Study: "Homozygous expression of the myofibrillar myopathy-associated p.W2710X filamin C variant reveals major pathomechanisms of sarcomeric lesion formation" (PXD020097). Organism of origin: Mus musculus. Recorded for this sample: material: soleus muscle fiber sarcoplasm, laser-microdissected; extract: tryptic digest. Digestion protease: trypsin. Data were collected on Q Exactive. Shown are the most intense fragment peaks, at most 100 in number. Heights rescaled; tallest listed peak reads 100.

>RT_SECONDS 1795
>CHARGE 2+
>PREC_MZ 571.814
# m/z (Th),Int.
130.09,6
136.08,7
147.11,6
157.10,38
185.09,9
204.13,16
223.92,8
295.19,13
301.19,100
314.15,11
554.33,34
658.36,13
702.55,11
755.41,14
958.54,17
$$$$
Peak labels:
y3	301.19
a2	157.10
y6	554.33
y9	958.54
y2	204.13
b3-H2O	314.15
b2	185.09
y1	147.11
y1-NH3	130.09
Candidate: SPFEKPGVPGK - 0.99
Modifications: none
Formula: C53H83N13O15
Intensity explained: 78%
Bonds covered: 5 of 10
Protein: Titin (Ttn, A2ASS6)
Position in protein: 32609-32619
Taxon: Mus musculus
Order not shown by the fragments: S1-P2, F3-K5, P6-V8